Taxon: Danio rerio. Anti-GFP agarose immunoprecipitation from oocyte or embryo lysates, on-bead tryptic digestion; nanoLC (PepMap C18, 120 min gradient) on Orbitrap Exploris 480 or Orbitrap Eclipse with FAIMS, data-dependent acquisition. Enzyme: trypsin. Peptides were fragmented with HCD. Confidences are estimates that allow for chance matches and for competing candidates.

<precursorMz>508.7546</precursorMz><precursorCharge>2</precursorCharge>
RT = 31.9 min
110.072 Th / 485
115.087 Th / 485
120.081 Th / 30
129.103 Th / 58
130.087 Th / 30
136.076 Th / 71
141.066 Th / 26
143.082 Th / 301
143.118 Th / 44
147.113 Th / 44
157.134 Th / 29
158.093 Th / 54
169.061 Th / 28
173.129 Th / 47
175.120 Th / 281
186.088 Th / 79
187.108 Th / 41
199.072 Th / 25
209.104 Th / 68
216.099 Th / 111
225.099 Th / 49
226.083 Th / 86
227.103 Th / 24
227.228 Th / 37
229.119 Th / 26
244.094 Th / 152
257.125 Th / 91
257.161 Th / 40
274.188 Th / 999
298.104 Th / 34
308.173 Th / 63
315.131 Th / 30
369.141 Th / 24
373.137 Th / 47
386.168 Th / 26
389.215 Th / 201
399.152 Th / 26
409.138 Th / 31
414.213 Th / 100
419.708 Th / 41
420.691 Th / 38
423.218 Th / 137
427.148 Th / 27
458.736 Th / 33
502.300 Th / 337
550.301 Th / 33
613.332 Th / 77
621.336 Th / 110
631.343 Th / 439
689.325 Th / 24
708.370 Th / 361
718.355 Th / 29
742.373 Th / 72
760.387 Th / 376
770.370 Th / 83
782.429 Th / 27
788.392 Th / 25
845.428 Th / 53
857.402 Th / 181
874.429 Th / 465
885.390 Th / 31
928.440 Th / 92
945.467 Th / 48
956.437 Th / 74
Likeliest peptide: AANEELDVR
ID confidence: 0.99
Modifications: none | Calculated mass: 1015.4934 Da | Source protein: Unconventional myosin-Vb (myo5b, A0A8M9P3E4) | Residues: 1246-1254 | Neutral mass: 1015.495 Da | Order not fixed by the main ion series: none
Peak labels:
m/z 274.19: y2
m/z 115.09: a2
m/z 874.43: y7
m/z 631.34: y5
m/z 760.39: y6
m/z 502.30: y4
m/z 143.08: b2
m/z 175.12: y1
m/z 389.22: y3
m/z 857.40: y7-NH3
m/z 244.09: internal NE
m/z 216.10: internal NE-CO
m/z 928.44: y8-NH3
m/z 257.13: b3
m/z 226.08: internal NE-H2O
m/z 186.09: internal AN
m/z 613.33: y5-H2O
m/z 742.37: y6-H2O
m/z 158.09: y1-NH3
m/z 945.47: y8
m/z 373.14: internal NEE
m/z 257.16: y2-NH3
m/z 315.13: internal ANE
m/z 386.17: b4
m/z 229.12: internal LD
m/z 369.14: b4-NH3